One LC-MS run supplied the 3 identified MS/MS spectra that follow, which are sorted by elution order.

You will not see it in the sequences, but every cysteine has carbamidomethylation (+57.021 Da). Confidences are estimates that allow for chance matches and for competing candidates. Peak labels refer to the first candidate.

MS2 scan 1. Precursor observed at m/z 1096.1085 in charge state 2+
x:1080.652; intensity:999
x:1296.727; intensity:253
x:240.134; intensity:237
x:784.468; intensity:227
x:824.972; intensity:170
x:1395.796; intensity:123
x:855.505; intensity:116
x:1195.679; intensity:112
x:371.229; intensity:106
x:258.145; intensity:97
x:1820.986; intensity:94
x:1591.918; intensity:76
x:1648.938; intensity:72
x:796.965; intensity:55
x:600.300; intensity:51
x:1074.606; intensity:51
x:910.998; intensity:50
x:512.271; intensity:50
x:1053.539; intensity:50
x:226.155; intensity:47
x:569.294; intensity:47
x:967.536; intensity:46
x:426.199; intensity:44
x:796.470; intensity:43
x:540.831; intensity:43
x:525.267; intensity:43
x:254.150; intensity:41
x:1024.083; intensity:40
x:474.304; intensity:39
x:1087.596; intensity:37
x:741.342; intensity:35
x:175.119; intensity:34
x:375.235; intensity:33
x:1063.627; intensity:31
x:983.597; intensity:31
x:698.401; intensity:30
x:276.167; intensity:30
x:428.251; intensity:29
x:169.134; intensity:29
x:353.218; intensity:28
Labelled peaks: 1080.65 [y10]; 1296.73 [y12]; 240.13 [b2-H2O]; 784.47 [y7]; 824.97 [y16²⁺]; 1395.80 [y13]; 855.51 [y8]; 1195.68 [y11]; 371.23 [b3]; 258.15 [b2]; 1820.99 [y18]; 1591.92 [y15]; 1648.94 [y16]; 796.97 [y15²⁺+i]; 600.30 [b6]; 911.00 [y18²⁺]; 512.27 [internal PVVTD]; 226.16 [internal PK]; 967.54 [y19²⁺]; 796.47 [y15²⁺]; 540.83 [y10²⁺]; 525.27 [b5-H2O]; 254.15 [internal GPV]; 1024.08 [y20²⁺]; 474.30 [y4]; 1087.60 [p-NH3²⁺]; 175.12 [y1]; 375.24 [y3]; 1063.63 [y10-NH3]; 983.60 [y9]; 698.40 [y13²⁺]; 276.17 [y2]; 428.25 [b4]; 353.22 [b3-H2O]
Proposed sequence: (carb)-TLLGDGPVVTDPKAPNVVVTR
Match confidence: secure, 99%
Precursor error: +0.7 ppm
Precursor neutral mass: 2190.202 Da
Stretches of unproven order: P7-V8, P15-V17

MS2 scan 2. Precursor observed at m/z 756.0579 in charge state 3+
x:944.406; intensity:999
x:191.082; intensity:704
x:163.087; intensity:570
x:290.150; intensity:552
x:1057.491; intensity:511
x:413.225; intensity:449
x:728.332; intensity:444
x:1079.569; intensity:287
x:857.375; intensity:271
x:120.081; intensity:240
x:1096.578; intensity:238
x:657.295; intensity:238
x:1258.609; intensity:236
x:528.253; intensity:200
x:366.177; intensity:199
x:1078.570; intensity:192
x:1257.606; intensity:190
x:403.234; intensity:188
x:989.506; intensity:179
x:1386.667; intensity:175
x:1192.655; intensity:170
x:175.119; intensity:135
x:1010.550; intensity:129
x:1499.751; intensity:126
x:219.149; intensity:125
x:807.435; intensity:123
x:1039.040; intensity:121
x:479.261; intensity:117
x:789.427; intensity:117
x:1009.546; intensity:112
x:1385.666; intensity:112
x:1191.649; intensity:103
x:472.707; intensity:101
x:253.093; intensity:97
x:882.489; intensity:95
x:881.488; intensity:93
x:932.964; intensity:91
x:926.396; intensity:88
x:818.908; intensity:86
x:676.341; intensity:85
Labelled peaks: 944.41 [y8]; 191.08 [b1]; 163.09 [a1]; 290.15 [b2]; 1057.49 [y9]; 413.23 [y3]; 728.33 [y6]; 857.38 [y7]; 120.08 [imm. F]; 1096.58 [b9]; 657.30 [y5]; 1258.61 [y11+i]; 528.25 [y4]; 366.18 [internal LDH]; 1078.57 [b9-H2O]; 1257.61 [y11]; 403.23 [b3]; 1386.67 [y12+i]; 175.12 [y1]; 1010.55 [b8+i]; 479.26 [internal LLDH]; 1009.55 [b8]; 1385.67 [y12]; 1191.65 [b10-H2O]; 472.71 [y8²⁺]; 253.09 [internal DH]; 882.49 [b7+i]; 881.49 [b7]; 926.40 [y8-H2O]
Proposed sequence: (carb)-FVLLDHLQSILSEAEDHTR
Match confidence: secure, 99%
Precursor error: +5.7 ppm
Precursor neutral mass: 2265.152 Da
Stretches of unproven order: L4-L7, H17-T18

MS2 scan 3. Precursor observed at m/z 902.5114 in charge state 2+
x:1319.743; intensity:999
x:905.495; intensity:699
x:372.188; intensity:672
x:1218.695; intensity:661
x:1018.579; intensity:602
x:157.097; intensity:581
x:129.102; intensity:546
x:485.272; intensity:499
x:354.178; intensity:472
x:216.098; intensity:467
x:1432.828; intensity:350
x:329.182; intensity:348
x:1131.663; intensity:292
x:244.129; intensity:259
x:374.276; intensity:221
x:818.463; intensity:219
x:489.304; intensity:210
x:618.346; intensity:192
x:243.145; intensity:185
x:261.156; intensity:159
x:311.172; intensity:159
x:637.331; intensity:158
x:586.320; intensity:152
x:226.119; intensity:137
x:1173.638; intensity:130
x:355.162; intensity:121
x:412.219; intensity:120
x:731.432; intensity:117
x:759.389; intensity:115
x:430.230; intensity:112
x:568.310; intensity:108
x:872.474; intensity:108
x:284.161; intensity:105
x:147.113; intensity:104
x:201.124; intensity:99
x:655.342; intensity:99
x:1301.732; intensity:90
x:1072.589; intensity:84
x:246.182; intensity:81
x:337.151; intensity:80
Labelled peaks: 1319.74 [y12]; 905.50 [y8]; 372.19 [b3]; 1218.70 [y11]; 1018.58 [y9]; 157.10 [b1]; 129.10 [a1]; 485.27 [b4]; 354.18 [b3-H2O]; 216.10 [internal SQ]; 1432.83 [y13]; 329.18 [internal SQL]; 1131.66 [y10]; 244.13 [b2]; 374.28 [y3]; 818.46 [y7]; 489.30 [y4]; 618.35 [y5]; 311.17 [internal SQL-H2O]; 586.32 [b5]; 226.12 [b2-H2O]; 355.16 [b3-NH3]; 731.43 [y6]; 430.23 [internal SQLT]; 568.31 [b5-H2O]; 147.11 [y1]; 201.12 [internal SL]; 655.34 [b6-H2O]; 1301.73 [y12-H2O]; 246.18 [y2]
Proposed sequence: (carb)-LSQLTSLLSSIEDKVK
Match confidence: secure, 99%
Precursor error: +5.2 ppm
Precursor neutral mass: 1803.008 Da
Stretches of unproven order: none

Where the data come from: Sample source (organism): Homo sapiens. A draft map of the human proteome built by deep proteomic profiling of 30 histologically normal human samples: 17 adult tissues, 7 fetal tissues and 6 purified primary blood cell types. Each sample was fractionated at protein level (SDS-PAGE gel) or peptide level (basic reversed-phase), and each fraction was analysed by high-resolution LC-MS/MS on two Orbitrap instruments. Experimental condition: clinical group: histologically normal; time: adult; material: natural killer cells; extract: basic reversed-phase peptide fractionation; method: basic reversed-phase fractionation, LTQ Orbitrap Elite; fraction: 04. Protein digestion was performed with trypsin. Method used for fragmentation: HCD.